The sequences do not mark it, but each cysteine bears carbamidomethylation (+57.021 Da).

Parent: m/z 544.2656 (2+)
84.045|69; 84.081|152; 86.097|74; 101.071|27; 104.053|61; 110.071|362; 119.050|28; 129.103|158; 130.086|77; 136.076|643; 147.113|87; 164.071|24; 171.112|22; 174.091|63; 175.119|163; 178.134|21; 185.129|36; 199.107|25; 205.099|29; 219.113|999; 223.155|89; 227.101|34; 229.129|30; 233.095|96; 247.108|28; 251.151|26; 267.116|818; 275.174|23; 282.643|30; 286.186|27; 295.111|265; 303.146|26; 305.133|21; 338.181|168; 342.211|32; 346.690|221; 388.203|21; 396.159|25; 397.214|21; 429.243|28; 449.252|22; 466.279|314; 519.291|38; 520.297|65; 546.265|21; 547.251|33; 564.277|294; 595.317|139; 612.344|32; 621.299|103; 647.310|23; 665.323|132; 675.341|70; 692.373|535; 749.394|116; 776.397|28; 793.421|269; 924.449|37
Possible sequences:
1) YMTPEYRK (confidence 99%)
Mods: none
Elemental formula: C49H74N12O14S
Calculated monoisotopic mass: 1086.5168 Da
Error: -0.2 ppm
Share of listed intensity explained: 57%
Backbone bonds with an ion: 5 of 7
Neutral mass: 1086.517 Da
Stretches of unproven order: Y1-M2, Y6-R7
Peak annotations: Imm-E-H2O 84.045, Imm-K-NH3 84.081, Imm-M 104.053, y(1)-H2O 129.103, y(1)-NH3 130.086, Imm-Y 136.076, y(1) 147.113, internal TP-CO 171.112, internal TP 199.107, internal MT-CO 205.099, internal PE 227.101, internal MT 233.095, a(2) 267.116, y(2)-NH3 286.186, b(2) 295.111, y(5)²⁺ 346.690, b(3) 396.159, y(6)²⁺ 397.214, y(3)-NH3 449.252, y(3) 466.279, internal PEYR 546.265, y(4) 595.317, y(5)-NH3 675.341, y(5) 692.373, y(6)-NH3 776.397, y(6) 793.421

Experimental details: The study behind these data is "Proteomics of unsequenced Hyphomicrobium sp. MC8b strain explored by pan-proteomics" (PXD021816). Taxonomy: Hyphomicrobium sp. MC8b. The peptides come from proteins digested with trypsin. Note that the instrument was Q Exactive HF.